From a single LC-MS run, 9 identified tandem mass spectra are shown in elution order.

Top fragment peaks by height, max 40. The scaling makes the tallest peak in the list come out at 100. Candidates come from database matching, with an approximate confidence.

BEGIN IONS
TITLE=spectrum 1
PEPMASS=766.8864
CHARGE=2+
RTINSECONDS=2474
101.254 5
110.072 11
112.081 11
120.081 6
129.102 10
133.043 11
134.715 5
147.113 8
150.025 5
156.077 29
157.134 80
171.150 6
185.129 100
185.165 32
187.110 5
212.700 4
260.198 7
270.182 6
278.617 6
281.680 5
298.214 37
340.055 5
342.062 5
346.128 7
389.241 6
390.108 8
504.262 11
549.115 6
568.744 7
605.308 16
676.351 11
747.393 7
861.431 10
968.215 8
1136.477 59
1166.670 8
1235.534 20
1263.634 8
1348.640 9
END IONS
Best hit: AIIVC(cam)DNAATDELK
Est. probability: 0.99
Assignments: 147.113 (y1 +K); 260.198 (y2 +L); 389.241 (y3 +E); 504.262 (y4 +D); 605.308 (y5 +T); 676.351 (y6 +A); 747.393 (y7 +A); 861.431 (y8 +N); 1136.477 (y10 +C(cam)D); 568.744 (y10++); 1235.534 (y11 +V); 1348.640 (y12 +I); 185.129 (b2 +AI); 298.214 (b3 +I); 129.102 (y1-H2O); 157.134 (a2); 390.108 (C(cam)DN internal); 133.043 (imm(C(cam)))

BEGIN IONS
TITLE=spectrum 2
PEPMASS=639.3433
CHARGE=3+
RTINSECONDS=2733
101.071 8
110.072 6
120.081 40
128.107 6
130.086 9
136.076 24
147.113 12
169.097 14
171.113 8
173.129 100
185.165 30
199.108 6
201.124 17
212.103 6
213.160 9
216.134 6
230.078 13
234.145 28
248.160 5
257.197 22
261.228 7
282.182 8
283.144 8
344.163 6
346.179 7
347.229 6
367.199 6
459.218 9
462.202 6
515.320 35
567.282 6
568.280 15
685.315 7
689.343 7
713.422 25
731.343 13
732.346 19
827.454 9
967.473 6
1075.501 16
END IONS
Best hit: IVENSFGITQNPTPAISK
Est. probability: 0.90
Assignments: 147.113 (y1 +K); 234.145 (y2 +S); 347.229 (y3 +I); 515.320 (y5 +PA); 713.422 (y7 +PT); 827.454 (y8 +N); 213.160 (b2 +IV); 130.086 (y1-NH3); 216.134 (y2-H2O); 201.124 (y4-NH3++); 185.165 (a2); 282.182 (PAI internal); 367.199 (PTPA internal); 101.071 (imm(Q)); 120.081 (imm(F))

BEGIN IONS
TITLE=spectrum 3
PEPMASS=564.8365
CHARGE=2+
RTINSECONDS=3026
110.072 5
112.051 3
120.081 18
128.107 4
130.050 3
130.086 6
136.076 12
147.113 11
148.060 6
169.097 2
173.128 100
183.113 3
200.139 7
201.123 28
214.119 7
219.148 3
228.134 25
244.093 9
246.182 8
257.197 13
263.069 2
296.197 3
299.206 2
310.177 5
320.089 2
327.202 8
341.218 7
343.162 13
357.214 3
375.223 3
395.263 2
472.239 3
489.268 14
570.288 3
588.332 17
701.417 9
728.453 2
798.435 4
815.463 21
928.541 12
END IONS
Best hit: SIINLVNEVK
Est. probability: 0.99
Assignments: 147.113 (y1 +K); 246.182 (y2 +V); 375.223 (y3 +E); 489.268 (y4 +N); 588.332 (y5 +V); 701.417 (y6 +L); 815.463 (y7 +N); 928.541 (y8 +I); 201.123 (b2 +SI); 130.086 (y1-NH3); 357.214 (y3-H2O); 472.239 (y4-NH3); 798.435 (y7-NH3); 183.113 (b2-H2O); 296.197 (b3-H2O); 173.128 (a2); 200.139 (IN-CO internal); 214.119 (VN internal); 228.134 (IN internal); 244.093 (NE internal); 327.202 (NLV internal); 341.218 (IIN internal); 343.162 (VNE internal)

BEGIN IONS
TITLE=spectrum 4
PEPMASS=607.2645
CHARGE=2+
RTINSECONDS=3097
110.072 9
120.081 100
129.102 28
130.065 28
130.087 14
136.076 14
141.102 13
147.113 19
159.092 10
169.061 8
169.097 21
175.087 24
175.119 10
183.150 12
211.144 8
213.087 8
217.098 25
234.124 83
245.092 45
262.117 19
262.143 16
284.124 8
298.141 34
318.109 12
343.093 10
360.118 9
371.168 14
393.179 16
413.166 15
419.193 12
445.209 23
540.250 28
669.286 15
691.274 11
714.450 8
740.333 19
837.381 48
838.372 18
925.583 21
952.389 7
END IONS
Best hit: NFDPAEFMDK
Est. probability: 0.99
Assignments: 147.113 (y1 +K); 262.143 (y2 +D); 393.179 (y3 +M); 540.250 (y4 +F); 669.286 (y5 +E); 740.333 (y6 +A); 837.381 (y7 +P); 419.193 (y7++); 262.117 (b2 +NF); 952.389 (b8); 129.102 (y1-H2O); 130.087 (y1-NH3); 245.092 (b2-NH3); 360.118 (b3-NH3); 234.124 (a2); 141.102 (PA-CO internal); 169.097 (PA internal); 213.087 (DP internal); 284.124 (DPA internal); 298.141 (PAE internal); 413.166 (DPAE internal); 445.209 (PAEF internal); 691.274 (PAEFMD internal); 120.081 (imm(F))

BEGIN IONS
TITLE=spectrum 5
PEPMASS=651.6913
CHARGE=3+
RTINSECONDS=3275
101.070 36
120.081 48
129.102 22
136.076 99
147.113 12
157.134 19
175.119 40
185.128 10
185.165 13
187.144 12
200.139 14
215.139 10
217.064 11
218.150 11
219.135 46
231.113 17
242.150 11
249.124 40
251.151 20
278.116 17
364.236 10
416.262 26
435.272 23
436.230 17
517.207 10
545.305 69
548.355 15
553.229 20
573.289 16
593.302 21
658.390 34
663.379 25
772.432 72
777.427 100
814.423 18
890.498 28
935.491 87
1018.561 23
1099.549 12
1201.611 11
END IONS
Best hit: AIIHLDNLQYNIEQIR
Est. probability: 0.99
Assignments: 175.119 (y1 +R); 416.262 (y3 +QI); 545.305 (y4 +E); 658.390 (y5 +I); 772.432 (y6 +N); 935.491 (y7 +Y); 185.128 (b2 +AI); 435.272 (b4 +IH); 548.355 (b5 +L); 663.379 (b6 +D); 777.427 (b7 +N); 1018.561 (b9 +LQ); 157.134 (a2); 242.150 (LQ internal); 251.151 (IH internal); 278.116 (YN internal); 364.236 (IIH internal); 101.070 (imm(Q)); 136.076 (imm(Y))

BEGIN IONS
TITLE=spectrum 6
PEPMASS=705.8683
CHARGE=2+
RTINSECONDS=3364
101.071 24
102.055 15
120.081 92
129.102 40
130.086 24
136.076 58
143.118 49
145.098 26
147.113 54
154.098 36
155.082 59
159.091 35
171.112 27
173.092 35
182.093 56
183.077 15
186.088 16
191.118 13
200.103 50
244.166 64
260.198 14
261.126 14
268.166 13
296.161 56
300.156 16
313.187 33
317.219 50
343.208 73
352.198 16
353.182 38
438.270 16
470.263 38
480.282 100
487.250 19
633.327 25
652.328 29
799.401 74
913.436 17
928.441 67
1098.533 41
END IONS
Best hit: QALGIEFGDYGLK
Est. probability: 0.99
Assignments: 147.113 (y1 +K); 260.198 (y2 +L); 317.219 (y3 +G); 480.282 (y4 +Y); 652.328 (y6 +GD); 799.401 (y7 +F); 928.441 (y8 +E); 1098.533 (y10 +GI); 200.103 (b2 +QA); 313.187 (b3 +L); 129.102 (y1-H2O); 130.086 (y1-NH3); 633.327 (y12-NH3++); 182.093 (b2-H2O); 183.077 (b2-NH3); 296.161 (b3-NH3); 352.198 (b4-H2O); 353.182 (b4-NH3); 913.436 (b9-H2O); 101.071 (a1); 143.118 (LG-CO internal); 171.112 (LG internal); 300.156 (GIE internal); 102.055 (imm(E)); 120.081 (imm(F)); 136.076 (imm(Y))

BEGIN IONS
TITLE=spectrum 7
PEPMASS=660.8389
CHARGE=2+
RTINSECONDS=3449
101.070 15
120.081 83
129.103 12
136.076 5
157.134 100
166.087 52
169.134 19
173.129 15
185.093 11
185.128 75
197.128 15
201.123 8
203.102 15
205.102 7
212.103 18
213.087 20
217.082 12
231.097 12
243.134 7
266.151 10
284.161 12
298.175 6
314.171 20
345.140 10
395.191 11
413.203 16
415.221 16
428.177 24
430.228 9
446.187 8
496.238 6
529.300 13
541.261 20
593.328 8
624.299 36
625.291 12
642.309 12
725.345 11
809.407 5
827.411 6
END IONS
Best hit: ALETPVSEQTVF
Est. probability: 0.99
Assignments: 166.087 (y1 +F); 809.407 (y7); 185.128 (b2 +AL); 314.171 (b3 +E); 415.221 (b4 +T); 827.411 (b8); 593.328 (b6-H2O); 157.134 (a2); 169.134 (PV-CO internal); 173.129 (TV-CO internal); 197.128 (PV internal); 201.123 (TV internal); 203.102 (ET-CO internal); 213.087 (ET-H2O internal); 217.082 (SE internal); 231.097 (ET internal); 243.134 (LE internal); 266.151 (PVS-H2O internal); 284.161 (PVS internal); 298.175 (TPV internal); 345.140 (SEQ internal); 413.203 (PVSE internal); 446.187 (SEQT internal); 541.261 (PVSEQ internal); 642.309 (PVSEQT internal); 101.070 (imm(Q)); 120.081 (imm(F))

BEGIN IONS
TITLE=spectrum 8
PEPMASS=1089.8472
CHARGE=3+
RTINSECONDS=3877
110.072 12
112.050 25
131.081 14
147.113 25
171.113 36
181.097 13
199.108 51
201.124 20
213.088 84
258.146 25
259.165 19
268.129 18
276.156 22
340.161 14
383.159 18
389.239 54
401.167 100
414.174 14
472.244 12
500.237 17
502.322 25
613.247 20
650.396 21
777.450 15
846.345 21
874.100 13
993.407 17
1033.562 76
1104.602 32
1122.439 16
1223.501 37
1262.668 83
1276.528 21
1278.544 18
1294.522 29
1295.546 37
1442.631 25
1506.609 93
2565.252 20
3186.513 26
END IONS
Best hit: DLGM(ox)EFHFETAPDPTSDVGTAGAQQFILEK
Est. probability: 0.90
Assignments: 147.113 (y1 +K); 276.156 (y2 +E); 389.239 (y3 +L); 502.322 (y4 +I); 777.450 (y6 +QF); 1033.562 (y9 +GAQ); 1104.602 (y10 +A); 1262.668 (y12 +GT); 846.345 (b7); 993.407 (b8 +F); 1122.439 (b9 +E); 1223.501 (b10 +T); 1294.522 (b11 +A); 1506.609 (b13 +PD); 268.129 (b3-H2O); 1276.528 (b11-H2O); 201.124 (a2); 258.146 (a3); 171.113 (LG internal); 181.097 (PT-H2O internal); 199.108 (PT internal); 213.088 (PD internal); 401.167 (DPTS internal); 414.174 (EFH internal); 500.237 (PTSDV internal); 613.247 (PDPTSD internal); 110.072 (imm(H))

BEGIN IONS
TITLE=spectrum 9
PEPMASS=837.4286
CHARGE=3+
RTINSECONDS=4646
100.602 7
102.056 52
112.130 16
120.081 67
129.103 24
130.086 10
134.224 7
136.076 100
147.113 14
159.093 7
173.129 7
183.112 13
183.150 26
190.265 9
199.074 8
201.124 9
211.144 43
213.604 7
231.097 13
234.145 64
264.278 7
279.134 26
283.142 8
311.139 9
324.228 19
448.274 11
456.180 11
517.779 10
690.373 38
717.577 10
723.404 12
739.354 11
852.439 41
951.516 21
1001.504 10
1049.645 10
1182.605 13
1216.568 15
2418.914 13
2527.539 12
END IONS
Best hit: LPLIGNDEVTELSEYFNQTISK
Est. probability: 0.90
Assignments: 147.113 (y1 +K); 234.145 (y2 +S); 448.274 (y4 +TI); 690.373 (y6 +NQ); 1216.568 (y10); 211.144 (b2 +LP); 324.228 (b3 +L); 723.404 (b7); 852.439 (b8 +E); 951.516 (b9 +V); 129.103 (y1-H2O); 130.086 (y1-NH3); 183.150 (a2); 173.129 (VT-CO internal); 183.112 (VT-H2O internal); 201.124 (VT internal); 231.097 (TE internal); 283.142 (YF-CO internal); 311.139 (YF internal); 102.056 (imm(E)); 120.081 (imm(F)); 136.076 (imm(Y))

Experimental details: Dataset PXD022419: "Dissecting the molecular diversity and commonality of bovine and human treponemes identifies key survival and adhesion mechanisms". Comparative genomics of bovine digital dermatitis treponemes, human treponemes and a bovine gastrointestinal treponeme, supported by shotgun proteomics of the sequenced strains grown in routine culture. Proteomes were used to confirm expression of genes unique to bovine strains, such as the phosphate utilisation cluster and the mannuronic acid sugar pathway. Conditions of this sample: organism: Treponema pedis; material: cell pellet. Digestion enzyme: trypsin. The measurements were made on Q Exactive.